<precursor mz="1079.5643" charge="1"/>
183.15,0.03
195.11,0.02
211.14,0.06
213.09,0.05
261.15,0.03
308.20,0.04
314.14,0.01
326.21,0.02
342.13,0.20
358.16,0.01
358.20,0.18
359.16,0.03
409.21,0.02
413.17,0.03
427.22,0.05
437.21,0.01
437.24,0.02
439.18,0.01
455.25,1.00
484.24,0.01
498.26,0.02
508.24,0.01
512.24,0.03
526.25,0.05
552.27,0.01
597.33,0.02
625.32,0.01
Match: AVPDEIPPLE
Confidence: 90%
Alternative assignments: none
Chemical formula: C49H78N10O17 | Calculated monoisotopic mass: 1078.5546 Da | Residues whose order the peaks leave open: A1-E5, L9-E10
Fragment assignments:
ion	m/z
int(IP-CO)	183.15
int(PP)	195.11
int(IP)	211.14
int(PD)	213.09
y2	261.15
int(IPP)	308.20
int(PDE)	342.13
int(DEI)	358.16
y3	358.20
y4-H2O	437.24
y4	455.25
a5	484.24
b5	512.24
int(PDEIP)	552.27
a6	597.33
b6	625.32

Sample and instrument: The biological source of the sample is Homo sapiens. No protease was added before measurement. These spectra were measured on Orbitrap Fusion.